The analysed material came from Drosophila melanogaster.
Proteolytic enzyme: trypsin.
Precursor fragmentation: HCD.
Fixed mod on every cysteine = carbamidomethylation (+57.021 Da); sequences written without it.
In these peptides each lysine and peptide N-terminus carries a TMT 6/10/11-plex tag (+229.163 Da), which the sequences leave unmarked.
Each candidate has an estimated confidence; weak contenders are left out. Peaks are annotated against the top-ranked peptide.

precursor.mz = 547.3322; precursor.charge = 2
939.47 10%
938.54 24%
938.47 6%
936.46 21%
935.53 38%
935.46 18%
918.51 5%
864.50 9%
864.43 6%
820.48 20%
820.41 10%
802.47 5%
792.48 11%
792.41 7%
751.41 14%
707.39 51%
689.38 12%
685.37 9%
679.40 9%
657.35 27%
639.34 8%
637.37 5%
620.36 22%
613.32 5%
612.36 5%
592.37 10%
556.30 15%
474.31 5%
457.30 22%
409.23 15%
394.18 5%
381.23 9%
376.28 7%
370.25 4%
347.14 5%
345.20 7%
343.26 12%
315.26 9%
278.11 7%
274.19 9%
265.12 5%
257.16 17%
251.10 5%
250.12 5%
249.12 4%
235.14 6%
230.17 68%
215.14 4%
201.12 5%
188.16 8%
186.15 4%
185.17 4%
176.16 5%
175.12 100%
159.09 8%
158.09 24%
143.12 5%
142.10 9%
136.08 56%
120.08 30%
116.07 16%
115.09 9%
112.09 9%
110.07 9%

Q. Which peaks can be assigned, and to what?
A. 175.12 is y1 +R | 274.19 is y2 +V | 474.31 is y4 +SL | 637.37 is y5 +Y | 751.41 is y6 +N | 343.26 is b1 +L | 457.30 is b2 +N | 620.36 is b3 +Y | 707.39 is b4 +S | 820.48 is b5 +L | 158.09 is y1-NH3 | 257.16 is y2-NH3 | 370.25 is y3-NH3 | 689.38 is b4-H2O | 802.47 is b5-H2O | 315.26 is a1 | 592.37 is a3 | 679.40 is a4 | 792.48 is a5 | 201.12 is int SL | 250.12 is int NY-CO | 251.10 is int YS | 278.11 is int NY | 112.09 is immonium R-NH3 | 136.08 is immonium Y | 230.17 is tag ion

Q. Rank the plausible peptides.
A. LNYSLVR 99%

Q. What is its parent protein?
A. GM14617p (Mccc1, Q9V9T5), residues 520 to 526.

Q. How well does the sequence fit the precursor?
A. The calculated m/z equals 547.3320; accordingly, the error equals +0.4 ppm.

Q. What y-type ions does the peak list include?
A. y1, y2, y4, y5 and y6.